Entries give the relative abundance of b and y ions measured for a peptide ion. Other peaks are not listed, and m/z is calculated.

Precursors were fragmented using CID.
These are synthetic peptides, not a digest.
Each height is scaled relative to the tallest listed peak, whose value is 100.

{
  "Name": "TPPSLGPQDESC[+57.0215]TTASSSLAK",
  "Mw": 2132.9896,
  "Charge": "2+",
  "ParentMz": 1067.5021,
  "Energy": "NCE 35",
  "peaks": [[331.234,2,"y3"],[383.193,3,"b4"],[418.266,4,"y4"],[496.277,19,"b5"],[505.298,6,"y5"],[553.298,11,"b6"],[556.766,1,"y11²⁺"],[592.330,18,"y6"],[621.288,1,"y12²⁺"],[650.351,1,"b7"],[663.367,12,"y7"],[678.801,1,"y13²⁺"],[742.830,1,"y14²⁺"],[764.415,12,"y8"],[778.409,5,"b8"],[865.463,12,"y9"],[893.436,25,"b9"],[1022.479,14,"b10"],[1025.493,13,"y10"],[1109.511,3,"b11"],[1112.525,29,"y11"],[1241.568,47,"y12"],[1269.542,4,"b12"],[1356.595,19,"y13"],[1370.589,4,"b13"],[1471.637,5,"b14"],[1484.653,3,"y14"],[1542.674,7,"b15"],[1581.706,67,"y15"],[1629.706,3,"b16"],[1638.728,100,"y16"],[1751.812,15,"y17"],[1803.770,2,"b18"],[1838.844,14,"y18"],[1916.854,5,"b19"],[1935.896,38,"y19"],[1987.891,4,"b20"]]
}

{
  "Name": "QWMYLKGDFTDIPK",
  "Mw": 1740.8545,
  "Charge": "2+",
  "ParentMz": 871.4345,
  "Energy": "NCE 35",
  "peaks": [[244.166,7,"y2"],[315.145,9,"b2"],[357.250,45,"y3"],[418.213,1,"y7²⁺"],[446.186,17,"b3"],[454.228,1,"b7²⁺"],[472.277,8,"y4"],[510.772,3,"y9²⁺"],[567.314,2,"y10²⁺"],[573.324,8,"y5"],[585.276,1,"b9²⁺"],[609.249,9,"b4"],[648.845,18,"y11²⁺"],[693.313,8,"b11²⁺"],[714.366,21,"y12²⁺"],[720.393,50,"y6"],[722.333,22,"b5"],[749.855,5,"b12²⁺"],[798.382,12,"b13²⁺"],[807.405,43,"y13²⁺"],[835.420,23,"y7"],[850.428,26,"b6"],[892.441,100,"y8"],[907.449,3,"b7"],[1020.536,55,"y9"],[1022.476,19,"b8"],[1133.620,32,"y10"],[1169.545,5,"b9"],[1270.593,2,"b10"],[1296.683,26,"y11"],[1385.620,30,"b11"],[1427.724,21,"y12"],[1498.703,53,"b12"],[1613.803,2,"y13"]]
}

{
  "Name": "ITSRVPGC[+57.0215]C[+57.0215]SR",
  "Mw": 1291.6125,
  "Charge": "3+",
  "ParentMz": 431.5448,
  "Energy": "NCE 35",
  "peaks": [[175.119,2,"y1"],[215.139,3,"b2"],[262.151,1,"y2"],[279.174,1,"b5²⁺"],[291.610,1,"y4²⁺"],[320.121,1,"y5²⁺"],[327.700,1,"b6²⁺"],[368.647,100,"y6²⁺"],[418.181,48,"y7²⁺"],[422.182,13,"y3"],[496.232,1,"y8²⁺"],[516.242,2,"b9²⁺"],[557.341,1,"b5"],[582.212,3,"y4"],[590.271,17,"y10²⁺"],[639.234,1,"y5"],[654.393,1,"b6"],[736.286,1,"y6"]]
}

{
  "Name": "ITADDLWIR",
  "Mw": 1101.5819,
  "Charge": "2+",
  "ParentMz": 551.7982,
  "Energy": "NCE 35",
  "peaks": [[175.119,3,"y1"],[215.139,20,"b2"],[286.176,1,"b3"],[288.203,9,"y2"],[401.203,5,"b4"],[444.732,3,"y7²⁺"],[474.282,17,"y3"],[495.256,5,"y8²⁺"],[516.230,5,"b5"],[587.366,9,"y4"],[629.314,6,"b6"],[702.393,10,"y5"],[815.393,6,"b7"],[817.420,19,"y6"],[888.457,100,"y7"],[928.477,4,"b8"],[989.505,17,"y8"]]
}

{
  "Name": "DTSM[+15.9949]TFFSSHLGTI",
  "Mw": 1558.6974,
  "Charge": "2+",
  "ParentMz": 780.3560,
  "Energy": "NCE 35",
  "peaks": [[233.150,3,"y2"],[290.171,3,"y3"],[304.114,1,"b3"],[403.255,8,"y4"],[431.227,1,"y8²⁺"],[451.149,4,"b4"],[540.314,12,"y5"],[552.197,19,"b5"],[555.285,3,"y10²⁺"],[579.232,4,"b10²⁺"],[627.346,22,"y6"],[635.774,6,"b11²⁺"],[664.285,23,"b12²⁺"],[672.319,30,"y12²⁺"],[699.265,31,"b6"],[714.378,100,"y7"],[714.809,100,"b13²⁺"],[722.842,13,"y13²⁺"],[846.334,22,"b7"],[861.446,47,"y8"],[933.366,10,"b8"],[1008.515,22,"y9"],[1020.398,5,"b9"],[1109.563,14,"y10"],[1157.457,18,"b10"],[1256.598,3,"y11"],[1270.541,11,"b11"],[1327.562,13,"b12"],[1343.630,2,"y12"],[1428.610,1,"b13"],[1444.678,1,"y13"]]
}

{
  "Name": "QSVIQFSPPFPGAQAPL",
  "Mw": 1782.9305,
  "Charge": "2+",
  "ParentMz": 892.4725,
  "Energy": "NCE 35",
  "peaks": [[300.192,2,"y3"],[315.166,2,"b3"],[428.250,5,"y4"],[499.287,1,"y5"],[556.309,4,"y6"],[653.362,44,"y7"],[703.377,15,"b6"],[790.409,51,"b7"],[800.430,4,"y8"],[897.483,1,"y9"],[984.515,1,"b9"],[994.536,100,"y10"],[1081.568,30,"y11"],[1131.583,45,"b10"],[1228.636,8,"y12"],[1285.658,1,"b12"],[1356.695,14,"y13"],[1469.779,2,"y14"],[1484.753,5,"b14"],[1555.790,22,"b15"],[1568.847,1,"y15"],[1652.843,1,"b16"]]
}

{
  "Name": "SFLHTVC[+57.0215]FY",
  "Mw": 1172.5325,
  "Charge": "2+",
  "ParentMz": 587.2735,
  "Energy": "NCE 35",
  "peaks": [[182.081,17,"y1"],[235.108,3,"b2"],[243.129,1,"b4²⁺"],[329.150,47,"y2"],[343.187,1,"b6²⁺"],[348.192,1,"b3"],[413.681,1,"y6²⁺"],[423.202,6,"b7²⁺"],[470.223,2,"y7²⁺"],[485.251,6,"b4"],[489.180,38,"y3"],[496.737,70,"b8²⁺"],[543.758,2,"y8²⁺"],[685.367,36,"b6"],[689.296,4,"y5"],[826.355,5,"y6"],[845.397,86,"b7"],[939.439,12,"y7"],[992.466,100,"b8"],[1086.508,1,"y8"]]
}

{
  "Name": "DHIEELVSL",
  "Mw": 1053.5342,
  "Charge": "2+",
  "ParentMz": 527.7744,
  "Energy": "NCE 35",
  "peaks": [[219.134,51,"y2"],[248.114,1,"b4²⁺"],[253.093,1,"b2"],[312.635,1,"b5²⁺"],[318.202,6,"y3"],[366.177,1,"b3"],[369.177,1,"b6²⁺"],[418.711,10,"b7²⁺"],[431.286,2,"y4"],[462.227,36,"b8²⁺"],[495.220,2,"b4"],[560.329,1,"y5"],[624.262,3,"b5"],[689.372,1,"y6"],[737.346,14,"b6"],[802.456,1,"y7"],[836.415,100,"b7"],[923.447,14,"b8"],[939.515,1,"y8"]]
}

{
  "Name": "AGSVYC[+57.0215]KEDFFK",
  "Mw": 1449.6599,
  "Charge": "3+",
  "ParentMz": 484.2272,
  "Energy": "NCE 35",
  "peaks": [[147.113,1,"y1"],[216.098,2,"b3"],[221.128,1,"y3²⁺"],[278.642,1,"y4²⁺"],[294.181,1,"y2"],[315.166,2,"b4"],[343.163,1,"y5²⁺"],[383.681,1,"b7²⁺"],[407.211,4,"y6²⁺"],[441.250,9,"y3"],[448.203,2,"b8²⁺"],[478.230,100,"b5"],[487.226,3,"y7²⁺"],[556.277,4,"y4"],[568.758,85,"y8²⁺"],[579.250,1,"b10²⁺"],[618.292,17,"y9²⁺"],[638.260,1,"b6"],[652.784,6,"b11²⁺"],[661.808,77,"y10²⁺"],[685.319,2,"y5"],[690.319,39,"y11²⁺"],[766.355,1,"b7"],[813.414,1,"y6"],[1136.508,1,"y8"]]
}

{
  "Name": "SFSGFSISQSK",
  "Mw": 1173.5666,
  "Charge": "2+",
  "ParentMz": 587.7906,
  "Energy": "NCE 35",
  "peaks": [[234.145,7,"y2"],[235.108,21,"b2"],[281.663,1,"y5²⁺"],[322.140,7,"b3"],[325.179,1,"y6²⁺"],[362.203,7,"y3"],[379.161,2,"b4"],[398.714,2,"y7²⁺"],[427.224,1,"y8²⁺"],[449.235,36,"y4"],[470.740,21,"y9²⁺"],[526.230,14,"b5"],[544.275,7,"y10²⁺"],[562.320,15,"y5"],[613.262,3,"b6"],[649.352,51,"y6"],[726.346,8,"b7"],[796.420,16,"y7"],[813.378,3,"b8"],[853.441,30,"y8"],[940.473,100,"y9"],[941.436,37,"b9"],[1028.468,5,"b10"],[1087.542,1,"y10"]]
}

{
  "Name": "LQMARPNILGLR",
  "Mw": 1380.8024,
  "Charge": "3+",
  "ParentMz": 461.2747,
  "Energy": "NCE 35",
  "peaks": [[173.116,4,"y3²⁺"],[175.119,1,"y1"],[242.150,16,"b2"],[286.200,1,"y5²⁺"],[288.203,1,"y2"],[300.668,1,"b5²⁺"],[343.221,1,"y6²⁺"],[345.224,3,"y3"],[349.194,1,"b6²⁺"],[373.190,2,"b3"],[391.748,1,"y7²⁺"],[406.216,1,"b7²⁺"],[444.228,3,"b4"],[458.309,1,"y4"],[469.798,2,"y8²⁺"],[505.317,14,"y9²⁺"],[519.300,1,"b9²⁺"],[547.811,1,"b10²⁺"],[570.837,100,"y10²⁺"],[571.393,100,"y5"],[600.329,2,"b5"],[604.353,1,"b11²⁺"],[634.866,7,"y11²⁺"],[685.436,1,"y6"],[697.381,1,"b6"],[782.488,1,"y7"],[811.424,1,"b7"],[924.508,1,"b8"],[1207.698,1,"b11"]]
}

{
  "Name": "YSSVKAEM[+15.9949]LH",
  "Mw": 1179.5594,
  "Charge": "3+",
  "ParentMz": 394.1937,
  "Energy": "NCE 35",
  "peaks": [[156.077,5,"y1"],[251.103,15,"b2"],[269.161,1,"y2"],[273.123,1,"y4²⁺"],[283.153,1,"b5²⁺"],[308.642,2,"y5²⁺"],[338.135,1,"b3"],[416.196,1,"y3"],[422.223,5,"y7²⁺"],[437.203,1,"b4"],[456.710,8,"b8²⁺"],[465.739,100,"y8²⁺"],[509.255,39,"y9²⁺"],[513.252,7,"b9²⁺"],[545.239,1,"y4"],[565.298,1,"b5"],[616.276,2,"y5"],[636.335,1,"b6"],[744.371,1,"y6"],[765.378,1,"b7"],[843.439,1,"y7"],[912.413,1,"b8"]]
}

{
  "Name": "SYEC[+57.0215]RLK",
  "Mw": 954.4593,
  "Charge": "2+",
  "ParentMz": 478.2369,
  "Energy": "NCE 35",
  "peaks": [[147.113,4,"y1"],[251.103,25,"b2"],[260.197,4,"y2"],[288.668,2,"y4²⁺"],[348.642,1,"b5²⁺"],[353.189,23,"y5²⁺"],[380.145,6,"b3"],[416.298,9,"y3"],[434.721,34,"y6²⁺"],[540.176,1,"b4"],[576.329,57,"y4"],[696.277,11,"b5"],[705.371,100,"y5"],[809.361,28,"b6"],[868.435,1,"y6"]]
}